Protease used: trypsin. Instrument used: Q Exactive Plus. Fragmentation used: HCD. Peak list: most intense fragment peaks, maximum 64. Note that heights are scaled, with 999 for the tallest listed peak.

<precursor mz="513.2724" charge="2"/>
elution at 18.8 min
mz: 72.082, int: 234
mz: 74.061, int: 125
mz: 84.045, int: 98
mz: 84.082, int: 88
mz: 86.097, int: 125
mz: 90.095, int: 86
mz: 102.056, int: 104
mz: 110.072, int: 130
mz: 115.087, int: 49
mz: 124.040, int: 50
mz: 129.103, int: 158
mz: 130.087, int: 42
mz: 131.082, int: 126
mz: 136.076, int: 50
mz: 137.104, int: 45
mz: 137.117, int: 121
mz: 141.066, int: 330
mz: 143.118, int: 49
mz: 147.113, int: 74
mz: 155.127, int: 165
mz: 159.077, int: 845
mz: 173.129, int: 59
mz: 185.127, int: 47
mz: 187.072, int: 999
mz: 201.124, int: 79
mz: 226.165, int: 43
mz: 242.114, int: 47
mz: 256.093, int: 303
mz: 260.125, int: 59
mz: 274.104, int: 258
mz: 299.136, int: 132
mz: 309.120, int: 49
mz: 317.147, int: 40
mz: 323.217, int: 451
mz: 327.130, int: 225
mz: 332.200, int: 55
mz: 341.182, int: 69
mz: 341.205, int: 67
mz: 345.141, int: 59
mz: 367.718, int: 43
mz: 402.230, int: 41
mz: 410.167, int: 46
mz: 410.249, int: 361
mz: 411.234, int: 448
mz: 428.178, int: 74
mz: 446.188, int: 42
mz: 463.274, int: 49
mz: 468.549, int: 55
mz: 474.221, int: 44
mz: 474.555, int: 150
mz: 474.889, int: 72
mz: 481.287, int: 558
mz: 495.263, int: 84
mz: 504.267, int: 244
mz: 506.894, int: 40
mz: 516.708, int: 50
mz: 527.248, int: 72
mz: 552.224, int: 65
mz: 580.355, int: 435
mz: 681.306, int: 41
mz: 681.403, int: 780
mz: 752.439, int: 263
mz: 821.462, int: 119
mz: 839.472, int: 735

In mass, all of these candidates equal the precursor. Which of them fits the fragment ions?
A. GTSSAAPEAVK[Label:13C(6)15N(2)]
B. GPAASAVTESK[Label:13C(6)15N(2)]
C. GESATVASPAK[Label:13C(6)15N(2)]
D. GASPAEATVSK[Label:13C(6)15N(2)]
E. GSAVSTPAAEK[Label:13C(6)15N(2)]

Result: C, GESATVASPAK[Label:13C(6)15N(2)]. Match counts for b and y ions: 2 for A, 1 for B, 14 for C, 1 for D and 1 for E.

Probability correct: 99%
Peak identities:
  187.07 b2
  159.08 a2
  681.40 y7
  839.47 y9
  481.29 y5
  323.22 y3
  411.23 y9-H2O^2
  580.36 y6
  410.25 y4
  256.09 b3-H2O
  752.44 y8
  274.10 b3
  504.27 precursor-H2O^2
  72.08 imm V
  327.13 b4-H2O
  155.13 y1
  74.06 imm T
  137.12 y1-H2O
  821.46 y9-H2O
  102.06 imm E
  84.05 imm E-H2O
  201.12 TV internal
  428.18 b5-H2O
  527.25 b6-H2O
  341.21 y7^2
  260.13 SAT internal
  345.14 b4
  173.13 TV-CO internal
  332.20 y7-H2O^2
  463.27 y5-H2O
  242.11 SAT-H2O internal
  367.72 y8-H2O^2
  226.17 y2
  446.19 b5
  317.15 a4